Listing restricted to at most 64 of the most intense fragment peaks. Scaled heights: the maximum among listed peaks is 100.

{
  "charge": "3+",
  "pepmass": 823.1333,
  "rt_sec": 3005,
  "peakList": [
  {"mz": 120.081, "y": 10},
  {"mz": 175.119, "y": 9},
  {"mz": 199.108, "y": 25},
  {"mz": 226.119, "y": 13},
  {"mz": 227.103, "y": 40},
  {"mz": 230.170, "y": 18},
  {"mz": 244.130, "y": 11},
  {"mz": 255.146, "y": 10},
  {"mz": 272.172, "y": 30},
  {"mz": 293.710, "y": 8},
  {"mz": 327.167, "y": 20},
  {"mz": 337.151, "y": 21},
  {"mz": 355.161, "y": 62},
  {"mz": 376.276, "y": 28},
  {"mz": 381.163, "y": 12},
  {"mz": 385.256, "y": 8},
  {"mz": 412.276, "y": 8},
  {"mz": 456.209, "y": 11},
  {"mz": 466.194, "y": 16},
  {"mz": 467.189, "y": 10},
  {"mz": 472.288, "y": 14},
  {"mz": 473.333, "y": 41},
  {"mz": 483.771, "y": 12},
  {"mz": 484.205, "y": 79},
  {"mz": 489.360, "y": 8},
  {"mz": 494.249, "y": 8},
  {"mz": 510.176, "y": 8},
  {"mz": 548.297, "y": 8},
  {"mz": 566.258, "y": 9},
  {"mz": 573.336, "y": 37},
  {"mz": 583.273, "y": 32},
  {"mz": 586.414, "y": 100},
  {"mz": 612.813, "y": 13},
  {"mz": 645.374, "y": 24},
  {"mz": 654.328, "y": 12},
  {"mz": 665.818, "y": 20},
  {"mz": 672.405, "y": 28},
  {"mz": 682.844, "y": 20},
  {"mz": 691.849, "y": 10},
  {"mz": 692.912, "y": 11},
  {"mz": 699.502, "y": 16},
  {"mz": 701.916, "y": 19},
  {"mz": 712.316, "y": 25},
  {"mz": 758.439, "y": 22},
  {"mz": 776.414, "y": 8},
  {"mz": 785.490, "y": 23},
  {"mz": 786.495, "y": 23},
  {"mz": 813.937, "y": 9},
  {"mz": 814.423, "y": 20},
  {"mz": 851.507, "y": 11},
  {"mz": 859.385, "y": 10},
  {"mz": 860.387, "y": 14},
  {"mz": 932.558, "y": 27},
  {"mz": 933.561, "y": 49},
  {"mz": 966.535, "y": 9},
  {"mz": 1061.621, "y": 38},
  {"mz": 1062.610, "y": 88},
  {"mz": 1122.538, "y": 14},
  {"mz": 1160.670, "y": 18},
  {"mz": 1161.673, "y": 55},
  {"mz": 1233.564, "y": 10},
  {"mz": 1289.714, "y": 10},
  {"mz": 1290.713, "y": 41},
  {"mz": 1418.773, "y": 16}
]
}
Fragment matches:
- 376.276: y1 +K[+229.1629]
- 489.360: y2 +L
- 586.414: y3 +P
- 293.710: y3^2
- 699.502: y4 +L
- 381.163: b1 +[+229.1629]-C[+47.9847]
- 494.249: b2 +I
- 851.507: b3 +K[+229.1629]
- 966.535: b4 +D
- 483.771: b4^2
- 548.297: b5^2 +E
- 612.813: b6^2 +E
- 691.849: b8^2 +TG
- 654.328: b7-18^2
- 682.844: b8-18^2
- 230.170: cleaved tag
Call: [+229.1629]-C[+47.9847]IK[+229.1629]DEETGLC[+57.0215]LLPLK[+229.1629] (90%)
Mods: a TMT 6/10/11-plex tag on the N-terminus, trioxidation on C1, a TMT 6/10/11-plex tag on K3, carbamidomethylation on C10 and a TMT 6/10/11-plex tag on K15
Theoretical neutral mass: 2466.3682 Da
Share of listed intensity explained: 20%
Bonds covered: 11 of 14
From protein: Desmoplakin (Dsp, F1LMV6)
Protein positions: 2440-2454
Precursor neutral mass: 2466.378 Da

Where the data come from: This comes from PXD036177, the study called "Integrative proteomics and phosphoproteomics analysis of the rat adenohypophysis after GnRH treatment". Taxon: Rattus norvegicus. Sample details: material: adenohypophysis; multiplexed conditions: negative control and GnRH (gonadorelin) treated. Protein digestion was performed with trypsin. Run on Q Exactive HF, fragmented with HCD.